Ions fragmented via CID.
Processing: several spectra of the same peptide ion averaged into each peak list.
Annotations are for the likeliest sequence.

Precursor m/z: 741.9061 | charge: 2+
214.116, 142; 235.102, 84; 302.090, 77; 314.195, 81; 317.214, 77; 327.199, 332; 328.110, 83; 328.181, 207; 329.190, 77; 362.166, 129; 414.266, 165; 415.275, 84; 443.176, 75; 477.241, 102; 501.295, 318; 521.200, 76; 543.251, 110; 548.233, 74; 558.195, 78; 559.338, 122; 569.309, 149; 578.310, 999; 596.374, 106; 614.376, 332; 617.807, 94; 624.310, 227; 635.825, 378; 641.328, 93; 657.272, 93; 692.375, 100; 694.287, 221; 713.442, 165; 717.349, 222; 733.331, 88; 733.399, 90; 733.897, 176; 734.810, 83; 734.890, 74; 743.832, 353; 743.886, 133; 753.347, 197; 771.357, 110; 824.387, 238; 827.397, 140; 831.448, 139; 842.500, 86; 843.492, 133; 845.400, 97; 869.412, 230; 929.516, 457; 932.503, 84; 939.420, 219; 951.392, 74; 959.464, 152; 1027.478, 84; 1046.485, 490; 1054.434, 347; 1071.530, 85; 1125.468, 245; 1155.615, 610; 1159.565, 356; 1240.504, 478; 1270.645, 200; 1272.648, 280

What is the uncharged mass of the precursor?
1481.798 Da, i.e. (m/z − 1.00728) × 2.

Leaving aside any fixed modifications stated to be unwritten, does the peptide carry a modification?
No.

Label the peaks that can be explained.
317.214 is y3 +AVK, 414.266 is y4 +P, 501.295 is y5 +S, 614.376 is y6 +L, 713.442 is y7 +V, 842.500 is y8 +E, 929.516 is y9 +S, 1155.615 is y11 +PE, 578.310 is y11(2+), 1270.645 is y12 +D, 635.825 is y12(2+), 692.375 is y13(2+) +L, 328.181 is b3 +VLD, 869.412 is b8, 596.374 is y6-18, 569.309 is y11-18(2+), 733.399 is prec-17(2+), 443.176 is PESE internal, 329.190 is b3+i, 415.275 is y4+i

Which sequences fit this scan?
VLDPESEVLSPAVK, probability 0.99

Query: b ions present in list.
b3 and b8.

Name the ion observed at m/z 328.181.
Identity of m/z 328.181: b3 - the first 3 residues (VLD), charge 1+.